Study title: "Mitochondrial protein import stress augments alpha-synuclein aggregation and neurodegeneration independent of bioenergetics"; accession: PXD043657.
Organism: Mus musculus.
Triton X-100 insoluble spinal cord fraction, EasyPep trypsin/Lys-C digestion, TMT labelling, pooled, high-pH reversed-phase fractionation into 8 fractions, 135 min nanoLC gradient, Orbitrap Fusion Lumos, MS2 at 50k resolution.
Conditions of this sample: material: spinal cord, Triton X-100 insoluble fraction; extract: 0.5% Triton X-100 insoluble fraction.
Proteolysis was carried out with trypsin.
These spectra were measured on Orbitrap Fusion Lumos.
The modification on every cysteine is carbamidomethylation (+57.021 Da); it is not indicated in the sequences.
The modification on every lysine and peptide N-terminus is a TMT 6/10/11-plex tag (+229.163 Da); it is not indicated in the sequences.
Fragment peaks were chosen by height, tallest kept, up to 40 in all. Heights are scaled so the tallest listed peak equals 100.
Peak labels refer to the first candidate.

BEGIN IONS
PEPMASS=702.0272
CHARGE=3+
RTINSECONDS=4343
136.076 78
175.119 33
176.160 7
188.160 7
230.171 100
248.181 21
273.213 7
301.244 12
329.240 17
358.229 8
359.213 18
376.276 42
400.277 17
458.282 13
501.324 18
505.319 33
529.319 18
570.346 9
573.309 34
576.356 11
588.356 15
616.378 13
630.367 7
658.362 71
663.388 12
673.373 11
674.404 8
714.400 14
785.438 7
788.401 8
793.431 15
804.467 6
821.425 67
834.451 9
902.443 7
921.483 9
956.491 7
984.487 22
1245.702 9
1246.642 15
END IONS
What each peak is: immonium Y 136.08, whole tag 230.17, b1 359.21, y1 376.28, b2 458.28, a3 501.32, y2 505.32, b3 529.32, y3 576.36, a4 630.37, b4 658.36, y4 663.39, a5 793.43, b5 821.43, y6 834.45, y7 921.48, a6 956.49, b6 984.49
ID: EVAEYYAQSGNSAEK
Probability: 0.99
Next best: none in contention
Modifications: only the fixed ones | Molecular formula: C86[13C]8H144N20[15N]2O32 | Calculated monoisotopic mass: 2103.0526 Da | Backbone bonds with an ion: 12 of 14 | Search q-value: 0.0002 | Order not shown by the fragments: A7-Q8, G10-N11
Apparently also in the isolation window: GLGTDDNTLIR [z=2] - y1 175.12, b2 400.28, y5 616.38, b5 673.37, b6 788.40, b7 902.44